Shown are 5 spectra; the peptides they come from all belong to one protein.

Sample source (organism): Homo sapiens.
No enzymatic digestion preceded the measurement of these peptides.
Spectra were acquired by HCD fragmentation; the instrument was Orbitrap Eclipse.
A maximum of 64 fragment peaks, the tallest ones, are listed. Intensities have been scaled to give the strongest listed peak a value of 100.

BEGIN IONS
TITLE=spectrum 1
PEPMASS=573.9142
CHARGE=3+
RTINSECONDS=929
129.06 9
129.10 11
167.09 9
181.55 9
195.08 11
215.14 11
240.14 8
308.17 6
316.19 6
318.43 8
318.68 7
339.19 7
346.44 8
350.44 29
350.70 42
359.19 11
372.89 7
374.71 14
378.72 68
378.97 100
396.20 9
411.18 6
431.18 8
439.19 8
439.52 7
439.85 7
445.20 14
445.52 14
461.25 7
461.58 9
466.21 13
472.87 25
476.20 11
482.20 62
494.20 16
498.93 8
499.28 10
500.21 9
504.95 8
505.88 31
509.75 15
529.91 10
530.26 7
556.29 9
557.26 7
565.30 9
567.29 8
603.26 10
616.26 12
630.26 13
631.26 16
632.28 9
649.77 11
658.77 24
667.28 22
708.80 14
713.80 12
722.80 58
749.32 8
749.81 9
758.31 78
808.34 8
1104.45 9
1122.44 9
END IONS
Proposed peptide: [Gln->pyro-Glu]-QSGTHHTESSSHGQAVS
Confidence: confident
Competing matches: -
Peak labels:
* 494.20 = b5
* 631.26 = b6
* 431.18 = b8++
* 1122.44 = b11
* 630.26 = b12++
* 658.77 = b13++
* 722.80 = b14++
* 758.31 = b15++
* 476.20 = b5-H2O
* 1104.45 = b11-H2O
* 649.77 = b13-H2O++
* 713.80 = b14-H2O++
* 749.32 = b15-H2O++
* 749.81 = b15-NH3++
* 466.21 = a5
* 603.26 = a6

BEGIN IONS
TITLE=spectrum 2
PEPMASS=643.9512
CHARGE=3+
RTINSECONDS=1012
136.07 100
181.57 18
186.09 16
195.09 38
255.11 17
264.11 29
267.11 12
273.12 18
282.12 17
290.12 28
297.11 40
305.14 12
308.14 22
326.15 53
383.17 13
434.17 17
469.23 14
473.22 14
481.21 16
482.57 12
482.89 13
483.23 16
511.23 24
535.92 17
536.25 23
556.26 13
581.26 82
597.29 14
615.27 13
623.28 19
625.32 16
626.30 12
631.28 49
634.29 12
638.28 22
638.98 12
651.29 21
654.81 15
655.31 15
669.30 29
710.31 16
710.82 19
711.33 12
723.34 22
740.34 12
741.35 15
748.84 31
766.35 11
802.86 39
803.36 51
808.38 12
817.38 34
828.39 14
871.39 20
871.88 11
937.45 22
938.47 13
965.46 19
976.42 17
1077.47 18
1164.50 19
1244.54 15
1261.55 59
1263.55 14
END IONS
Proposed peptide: STHGQSAPSTGGRQGSHYD
Confidence: confident
Competing matches: -
Peak labels:
* 297.11 = y2
* 434.17 = y3
* 976.42 = y9
* 1077.47 = y10
* 1164.50 = y11
* 1261.55 = y12
* 631.28 = y12++
* 710.31 = y14++
* 802.86 = y16++
* 871.39 = y17++
* 581.26 = y17+++
* 326.15 = b3
* 383.17 = b4
* 511.23 = b5
* 669.30 = b7
* 766.35 = b8
* 748.84 = b16++
* 817.38 = b17++
* 1244.54 = y12-NH3
* 308.14 = b3-H2O
* 651.29 = b7-H2O
* 740.34 = b16-NH3++
* 808.38 = b17-H2O++
* 638.28 = prec-NH3+++
* 186.09 = internal GQ
* 195.09 = internal HG
* 255.11 = internal GQS-H2O
* 264.11 = internal GSH-H2O
* 273.12 = internal GQS
* 282.12 = internal GSH
* 136.07 = Imm-Y
* 710.82 = y14++ M+1
* 803.36 = y16++ M+1

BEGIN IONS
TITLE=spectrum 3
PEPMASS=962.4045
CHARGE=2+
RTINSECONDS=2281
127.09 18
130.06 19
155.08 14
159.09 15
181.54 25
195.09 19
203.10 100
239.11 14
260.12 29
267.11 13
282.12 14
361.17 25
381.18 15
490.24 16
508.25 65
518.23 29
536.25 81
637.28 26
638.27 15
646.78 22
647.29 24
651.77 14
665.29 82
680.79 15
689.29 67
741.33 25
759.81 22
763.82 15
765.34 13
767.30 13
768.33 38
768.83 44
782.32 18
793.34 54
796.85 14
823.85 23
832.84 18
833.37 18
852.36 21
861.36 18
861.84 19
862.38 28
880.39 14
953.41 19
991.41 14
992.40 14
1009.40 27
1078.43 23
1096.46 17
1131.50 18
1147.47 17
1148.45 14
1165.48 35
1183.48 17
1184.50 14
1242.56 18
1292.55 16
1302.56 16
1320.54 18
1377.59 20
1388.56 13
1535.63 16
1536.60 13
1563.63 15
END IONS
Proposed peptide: [Gln->pyro-Glu]-QVSTHEQSESSHGWTGPS
Confidence: confident
Competing matches: -
Peak labels:
* 203.10 = y2
* 260.12 = y3
* 361.17 = y4
* 741.33 = y7
* 1388.56 = y13
* 536.25 = b5
* 665.29 = b6
* 793.34 = b7
* 880.39 = b8
* 1096.46 = b10
* 1183.48 = b11
* 1320.54 = b12
* 1377.59 = b13
* 689.29 = b13++
* 1563.63 = b14
* 782.32 = b14++
* 832.84 = b15++
* 861.36 = b16++
* 381.18 = b4-H2O
* 518.23 = b5-H2O
* 647.29 = b6-H2O
* 862.38 = b8-H2O
* 991.41 = b9-H2O
* 992.40 = b9-NH3
* 1078.43 = b10-H2O
* 1165.48 = b11-H2O
* 651.77 = b12-H2O++
* 680.79 = b13-NH3++
* 823.85 = b15-H2O++
* 852.36 = b16-H2O++
* 508.25 = a5
* 1292.55 = a12
* 953.41 = prec-H2O++
* 127.09 = internal GP-CO
* 155.08 = internal GP
* 195.09 = internal HG
* 239.11 = internal TH
* 267.11 = internal HE
* 159.09 = Imm-W

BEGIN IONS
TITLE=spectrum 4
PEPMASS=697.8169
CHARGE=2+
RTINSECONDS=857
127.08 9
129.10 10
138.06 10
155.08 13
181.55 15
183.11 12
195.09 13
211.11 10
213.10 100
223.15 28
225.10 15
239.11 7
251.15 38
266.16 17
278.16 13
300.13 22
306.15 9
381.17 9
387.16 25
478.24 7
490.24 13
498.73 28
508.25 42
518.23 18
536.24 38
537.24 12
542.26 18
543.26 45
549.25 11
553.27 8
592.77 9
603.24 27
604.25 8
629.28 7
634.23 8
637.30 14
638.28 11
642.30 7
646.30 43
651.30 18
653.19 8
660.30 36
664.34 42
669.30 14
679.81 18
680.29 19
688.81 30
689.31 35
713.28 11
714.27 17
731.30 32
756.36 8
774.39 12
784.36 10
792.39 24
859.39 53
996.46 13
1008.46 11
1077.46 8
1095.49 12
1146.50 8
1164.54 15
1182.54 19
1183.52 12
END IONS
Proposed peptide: [Gln->pyro-Glu]-QVSTHKQSESSHG
Confidence: confident
Competing matches: -
Peak labels:
* 213.10 = y2
* 300.13 = y3
* 387.16 = y4
* 603.24 = y6
* 731.30 = y7
* 859.39 = y8
* 996.46 = y9
* 498.73 = y9++
* 549.25 = y10++
* 592.77 = y11++
* 642.30 = y12++
* 211.11 = b2
* 536.24 = b5
* 664.34 = b6
* 792.39 = b7
* 1008.46 = b9
* 1095.49 = b10
* 1182.54 = b11
* 660.30 = b12++
* 195.09 = y2-H2O
* 713.28 = y7-H2O
* 714.27 = y7-NH3
* 381.17 = b4-H2O
* 518.23 = b5-H2O
* 774.39 = b7-H2O
* 1164.54 = b11-H2O
* 651.30 = b12-H2O++
* 183.11 = a2
* 508.25 = a5
* 688.81 = prec-H2O++
* 689.31 = prec-NH3++
* 225.10 = internal SH
* 239.11 = internal TH
* 266.16 = internal HK

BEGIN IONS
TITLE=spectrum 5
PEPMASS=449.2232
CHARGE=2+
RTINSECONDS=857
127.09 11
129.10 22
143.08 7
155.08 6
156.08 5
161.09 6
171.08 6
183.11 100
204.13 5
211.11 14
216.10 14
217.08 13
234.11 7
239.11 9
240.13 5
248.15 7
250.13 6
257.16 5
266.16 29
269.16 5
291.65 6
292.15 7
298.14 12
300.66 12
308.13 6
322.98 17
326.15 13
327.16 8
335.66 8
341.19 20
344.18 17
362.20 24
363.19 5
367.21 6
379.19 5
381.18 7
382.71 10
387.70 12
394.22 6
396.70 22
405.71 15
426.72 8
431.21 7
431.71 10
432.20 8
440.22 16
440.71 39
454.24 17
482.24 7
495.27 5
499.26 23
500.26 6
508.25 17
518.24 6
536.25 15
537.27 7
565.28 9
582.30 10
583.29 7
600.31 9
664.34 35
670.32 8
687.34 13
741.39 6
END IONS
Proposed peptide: [Gln->pyro-Glu]-QVSTHKQS
Confidence: confident
Competing matches: -
Peak labels:
* 234.11 = y2
* 362.20 = y3
* 499.26 = y4
* 250.13 = y4++
* 600.31 = y5
* 300.66 = y5++
* 687.34 = y6
* 344.18 = y6++
* 211.11 = b2
* 298.14 = b3
* 536.25 = b5
* 664.34 = b6
* 396.70 = b7++
* 216.10 = y2-H2O
* 217.08 = y2-NH3
* 482.24 = y4-NH3
* 582.30 = y5-H2O
* 291.65 = y5-H2O++
* 292.15 = y5-NH3++
* 670.32 = y6-NH3
* 335.66 = y6-NH3++
* 381.18 = b4-H2O
* 518.24 = b5-H2O
* 387.70 = b7-H2O++
* 183.11 = a2
* 508.25 = a5
* 440.22 = prec-H2O++
* 440.71 = prec-NH3++
* 239.11 = internal TH
* 266.16 = internal HK
* 308.13 = internal STH-H2O
* 326.15 = internal STH
* 367.21 = internal THK
* 394.22 = internal HKQ
* 454.24 = internal STHK
* 495.27 = internal THKQ

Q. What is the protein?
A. Filaggrin (FLG, P20930).